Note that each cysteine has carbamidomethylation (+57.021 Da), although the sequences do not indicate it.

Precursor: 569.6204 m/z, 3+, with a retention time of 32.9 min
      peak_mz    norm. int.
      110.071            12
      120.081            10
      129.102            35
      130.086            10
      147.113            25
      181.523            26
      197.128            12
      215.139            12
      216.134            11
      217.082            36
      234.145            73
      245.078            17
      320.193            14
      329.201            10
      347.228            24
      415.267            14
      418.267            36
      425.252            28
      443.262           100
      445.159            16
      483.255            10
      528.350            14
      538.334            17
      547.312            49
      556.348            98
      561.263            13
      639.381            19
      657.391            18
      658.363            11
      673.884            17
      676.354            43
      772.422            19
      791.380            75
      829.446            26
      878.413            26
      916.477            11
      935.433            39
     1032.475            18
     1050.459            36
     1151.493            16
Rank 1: KGASVLTDGSDEEAISK (99%)
Molecular formula: C70H119N19O30
Calculated monoisotopic mass: 1705.8370 Da
Explained intensity: 89%
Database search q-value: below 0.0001
Observed mass: 1705.839 Da
Order not fixed by the main ion series: K1-V5
Fragment annotation: 443.262 b5, 556.348 b6, 791.380 y7, 234.145 y2, 547.312 y5, 676.354 y6, 935.433 y9, 1050.459 y10, 217.082 TD internal, 418.267 y4, 129.102 y1-H2O, 425.252 b5-H2O, 878.413 y8, 829.446 b9, 147.113 y1, 347.228 y3, 772.422 b8, 639.381 b7-H2O, 657.391 b7, 538.334 b6-H2O, 245.078 DE internal, 445.159 DEEA internal, 320.193 b7-H2O^2, 528.350 a6, 415.267 a5, 215.139 LT internal, 197.128 LT-H2O internal, 916.477 b10, 216.134 y2-H2O, 329.201 b7^2, 130.086 y1-NH3, 120.081 b3-H2O^2

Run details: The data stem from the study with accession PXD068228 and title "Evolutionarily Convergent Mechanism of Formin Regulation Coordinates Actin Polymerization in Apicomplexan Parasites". The analysed material came from Toxoplasma gondii ME49. Proteins were proteolysed with trypsin. Recorded on Orbitrap Eclipse.